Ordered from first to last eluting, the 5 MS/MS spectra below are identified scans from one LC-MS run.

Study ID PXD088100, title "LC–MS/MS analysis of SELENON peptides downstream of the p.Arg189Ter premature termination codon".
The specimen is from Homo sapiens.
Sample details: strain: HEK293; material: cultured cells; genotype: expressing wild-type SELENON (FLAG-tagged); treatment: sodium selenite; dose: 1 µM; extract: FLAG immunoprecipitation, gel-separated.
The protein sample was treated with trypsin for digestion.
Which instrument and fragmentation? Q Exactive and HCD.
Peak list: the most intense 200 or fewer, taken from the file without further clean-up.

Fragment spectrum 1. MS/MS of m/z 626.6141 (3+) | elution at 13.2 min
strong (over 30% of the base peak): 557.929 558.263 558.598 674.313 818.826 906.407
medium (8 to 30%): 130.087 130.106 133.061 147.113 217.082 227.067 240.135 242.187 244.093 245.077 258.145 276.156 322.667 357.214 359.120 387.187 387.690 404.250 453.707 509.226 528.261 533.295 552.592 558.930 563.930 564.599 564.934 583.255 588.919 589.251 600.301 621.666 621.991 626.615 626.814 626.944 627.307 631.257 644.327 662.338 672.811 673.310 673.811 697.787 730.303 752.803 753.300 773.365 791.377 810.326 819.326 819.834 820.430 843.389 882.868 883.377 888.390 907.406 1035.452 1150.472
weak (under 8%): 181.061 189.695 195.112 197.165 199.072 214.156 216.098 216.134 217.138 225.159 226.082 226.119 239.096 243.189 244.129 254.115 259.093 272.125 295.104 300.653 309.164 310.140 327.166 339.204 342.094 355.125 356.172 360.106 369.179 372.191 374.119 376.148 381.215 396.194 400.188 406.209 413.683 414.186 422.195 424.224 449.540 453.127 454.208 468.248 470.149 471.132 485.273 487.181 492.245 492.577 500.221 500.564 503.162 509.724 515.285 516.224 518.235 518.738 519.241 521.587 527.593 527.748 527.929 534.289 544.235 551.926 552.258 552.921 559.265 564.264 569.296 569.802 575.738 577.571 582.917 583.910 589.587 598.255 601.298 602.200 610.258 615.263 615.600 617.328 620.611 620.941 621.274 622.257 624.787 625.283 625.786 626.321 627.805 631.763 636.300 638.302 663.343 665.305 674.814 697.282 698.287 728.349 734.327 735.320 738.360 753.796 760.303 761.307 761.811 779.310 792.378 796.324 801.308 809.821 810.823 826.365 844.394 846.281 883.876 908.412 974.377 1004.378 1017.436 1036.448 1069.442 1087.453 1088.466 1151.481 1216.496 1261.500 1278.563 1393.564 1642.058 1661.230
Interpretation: LKDQDQDEDEEEKEK (99%)
Peaks accounted for:
147.11: y1
276.16: y2
404.25: y3
533.30: y4
662.34: y5
791.38: y6
396.19: y6²⁺
906.41: y7
453.71: y7²⁺
1035.45: y8
518.24: y8²⁺
1150.47: y9
575.74: y9²⁺
1393.56: y11
697.28: y11²⁺
761.31: y12²⁺
818.83: y13²⁺
882.87: y14²⁺
588.92: y14³⁺
242.19: b2
357.21: b3
485.27: b4
600.30: b5
300.65: b5²⁺
728.35: b6
843.39: b7
422.20: b7²⁺
1087.45: b9
544.24: b9²⁺
1216.50: b10
130.09: y1-NH3
258.15: y2-H2O
515.29: y4-H2O
644.33: y5-H2O
322.67: y5-H2O²⁺
773.37: y6-H2O
387.19: y6-H2O²⁺
888.39: y7-H2O
1017.44: y8-H2O
509.23: y8-H2O²⁺
1261.50: y10-NH3
631.26: y10-NH3²⁺
752.80: y12-NH3²⁺
809.82: y13-H2O²⁺
810.33: y13-NH3²⁺
225.16: b2-NH3
339.20: b3-H2O
468.25: b4-NH3
356.17: b6-NH3²⁺
826.37: b7-NH3
413.68: b7-NH3²⁺
1069.44: b9-H2O
620.61: precursor-H2O³⁺
626.62: precursor³⁺
216.10: int. DQ-CO
216.13: int. KD-CO
217.08: int. DE-CO
227.07: int. DE-H2O
244.09: int. DQ
244.13: int. KD
245.08: int. DE
259.09: int. EE
342.09: int. DED-H2O
359.12: int. DQD
360.11: int. DED
372.19: int. KDQ
374.12: int. EDE
487.18: int. DQDQ
503.16: int. EDEE
217.14: int. KD-CO 13C
243.19: b2 13C
387.69: y6-H2O²⁺ 13C
414.19: b7-NH3²⁺ 13C
454.21: y7²⁺ 13C
509.72: y8-H2O²⁺ 13C
518.74: y8²⁺ 13C
589.25: y14³⁺ 13C
589.59: y14³⁺ 13C2
620.94: precursor-H2O³⁺ 13C
621.27: precursor-H2O³⁺ 13C2
626.94: precursor³⁺ 13C
631.76: y10-NH3²⁺ 13C
663.34: y5 13C
697.79: y11²⁺ 13C
698.29: y11²⁺ 13C2
753.30: y12-NH3²⁺ 13C
753.80: y12-NH3²⁺ 13C2
761.81: y12²⁺ 13C
792.38: y6 13C
810.82: y13-NH3²⁺ 13C
819.33: y13²⁺ 13C
819.83: y13²⁺ 13C2
844.39: b7 13C
883.38: y14²⁺ 13C
883.88: y14²⁺ 13C2
907.41: y7 13C
908.41: y7 13C2
1036.45: y8 13C
1151.48: y9 13C

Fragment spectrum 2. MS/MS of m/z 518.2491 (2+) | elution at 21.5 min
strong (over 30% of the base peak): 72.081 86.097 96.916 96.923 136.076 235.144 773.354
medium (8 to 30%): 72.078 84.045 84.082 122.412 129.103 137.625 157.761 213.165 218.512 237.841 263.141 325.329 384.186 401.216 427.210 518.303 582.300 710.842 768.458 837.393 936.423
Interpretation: VYGWEPER (90%)
Peaks accounted for:
401.22: y3
773.35: y6
936.42: y7
263.14: b2
384.19: y3-NH3
235.14: a2
72.08: immonium V
84.05: immonium E-H2O
136.08: immonium Y

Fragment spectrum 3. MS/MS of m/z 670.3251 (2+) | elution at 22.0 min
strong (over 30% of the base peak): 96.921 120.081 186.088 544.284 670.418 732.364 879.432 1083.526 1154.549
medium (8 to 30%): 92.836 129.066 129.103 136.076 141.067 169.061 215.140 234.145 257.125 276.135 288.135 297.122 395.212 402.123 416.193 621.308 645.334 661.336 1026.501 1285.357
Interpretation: GQAGFFSTPGGASR (99%)
Peaks accounted for:
544.28: y6
645.33: y7
732.36: y8
879.43: y9
1026.50: y10
1083.53: y11
186.09: b2
257.13: b3
169.06: b2-NH3
297.12: b4-NH3
129.07: int. AG
276.14: int. AGF
120.08: immonium F

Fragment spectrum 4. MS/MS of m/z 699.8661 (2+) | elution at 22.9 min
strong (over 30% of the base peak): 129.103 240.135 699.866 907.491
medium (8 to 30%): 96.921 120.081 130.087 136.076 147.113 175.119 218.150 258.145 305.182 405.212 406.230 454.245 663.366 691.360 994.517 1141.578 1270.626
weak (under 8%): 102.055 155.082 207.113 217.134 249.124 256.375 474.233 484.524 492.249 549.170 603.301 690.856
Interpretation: KEFSPFGSITSAK (99%)
Peaks accounted for:
147.11: y1
218.15: y2
305.18: y3
406.23: y4
663.37: y7
907.49: y9
454.25: y9²⁺
994.52: y10
1141.58: y11
1270.63: y12
258.15: b2
405.21: b3
492.25: b4
129.10: y1-H2O
130.09: y1-NH3
240.14: b2-H2O
474.23: b4-H2O
690.86: precursor-H2O²⁺
691.36: precursor-NH3²⁺
699.87: precursor²⁺
102.06: immonium E
120.08: immonium F

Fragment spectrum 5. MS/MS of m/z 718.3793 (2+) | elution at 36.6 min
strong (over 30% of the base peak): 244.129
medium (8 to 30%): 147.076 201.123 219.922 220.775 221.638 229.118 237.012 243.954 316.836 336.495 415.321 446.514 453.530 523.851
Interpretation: DLSTLLTMFGLPQ (90%)
Peaks accounted for:
147.08: y1
244.13: y2
229.12: b2
201.12: a2